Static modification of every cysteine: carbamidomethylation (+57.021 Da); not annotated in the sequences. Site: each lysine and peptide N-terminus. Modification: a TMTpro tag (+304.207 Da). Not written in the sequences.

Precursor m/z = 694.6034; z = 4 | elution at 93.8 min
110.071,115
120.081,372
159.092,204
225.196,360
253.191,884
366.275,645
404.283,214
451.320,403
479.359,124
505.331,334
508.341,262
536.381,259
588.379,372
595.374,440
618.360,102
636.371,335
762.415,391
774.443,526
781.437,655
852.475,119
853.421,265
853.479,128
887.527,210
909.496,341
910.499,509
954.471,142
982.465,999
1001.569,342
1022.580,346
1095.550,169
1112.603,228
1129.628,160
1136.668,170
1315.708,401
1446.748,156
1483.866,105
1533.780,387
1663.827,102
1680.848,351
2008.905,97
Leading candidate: VTMGCEIFSMWQNLGEHK
Estimated confidence: confident, 99%
Mods: only the fixed ones | Formula: C110[13C]14H193N27[15N]4O34S3 | Calculated monoisotopic mass: 2774.3839 Da | Error: +0.2 ppm | Share of listed intensity explained: 54% | Bond coverage: 15 of 17 | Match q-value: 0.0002 | Protein's organism: Rattus norvegicus | Precursor neutral mass: 2774.384 Da | Residues whose order the peaks leave open: G4-C5, G15-E16
Ion assignments:
110.071  Imm-H
120.081  Imm-F
159.092  Imm-W
404.283  b1
451.320  y1
505.331  b2
588.379  y2
618.360  b3-18
636.371  b3
774.443  y4
853.421  b5
887.527  y5
954.471  a6
982.465  b6
1001.569  y6
1095.550  b7
1112.603  y7-17
1129.628  y7
1315.708  y8
1446.748  y9
1533.780  y10
1663.827  y11-17
1680.848  y11

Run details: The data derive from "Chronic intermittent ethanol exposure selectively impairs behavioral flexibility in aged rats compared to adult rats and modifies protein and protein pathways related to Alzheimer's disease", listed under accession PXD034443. Source organism: Rattus norvegicus. Sample details: material: hippocampus; time: aged (70 weeks old at start); tmt mix: ethanol gavage and water gavage rats; fraction: 16. Proteins were digested with trypsin. The instrument in this experiment was Q Exactive HF.